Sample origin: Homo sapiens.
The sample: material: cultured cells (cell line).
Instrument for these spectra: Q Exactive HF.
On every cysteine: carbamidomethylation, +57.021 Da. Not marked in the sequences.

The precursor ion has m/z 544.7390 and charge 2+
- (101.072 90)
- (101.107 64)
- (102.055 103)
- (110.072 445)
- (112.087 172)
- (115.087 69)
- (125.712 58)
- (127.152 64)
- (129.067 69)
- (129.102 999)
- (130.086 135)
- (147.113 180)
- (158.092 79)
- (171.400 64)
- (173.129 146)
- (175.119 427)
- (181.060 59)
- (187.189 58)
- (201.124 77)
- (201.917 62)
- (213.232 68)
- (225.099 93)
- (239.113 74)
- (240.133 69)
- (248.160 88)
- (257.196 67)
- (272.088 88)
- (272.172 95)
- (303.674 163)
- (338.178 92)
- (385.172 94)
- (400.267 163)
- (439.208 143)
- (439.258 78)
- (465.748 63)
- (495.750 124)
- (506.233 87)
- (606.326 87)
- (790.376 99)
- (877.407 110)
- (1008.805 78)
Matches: {"LSDS(+79.97)PSM(+15.99)KK": "99%"}
Elemental formula: C41H74N11O19PS; Calculated monoisotopic mass: 1087.4621 Da; Precursor mass error: +1.3 ppm; Intensity explained: 47%; Bond coverage: 3 of 8; From protein: Polymerase delta-interacting protein 3 (POLDIP3, Q9BY77); Protein's organism: Homo sapiens
Fragment matches:
  101.107 imm K
  129.102 y1-H2O
  130.086 y1-NH3
  147.113 y1
  173.129 a2
  201.124 b2
  257.196 y2-H2O
  303.674 y5 2+
  338.178 y6-H3PO4 2+
  385.172 b4-H3PO4
  439.208 y8-H3PO4 2+
  495.750 precursor-H3PO4 2+
  606.326 y5
  790.376 y7-H3PO4
  877.407 y8-H3PO4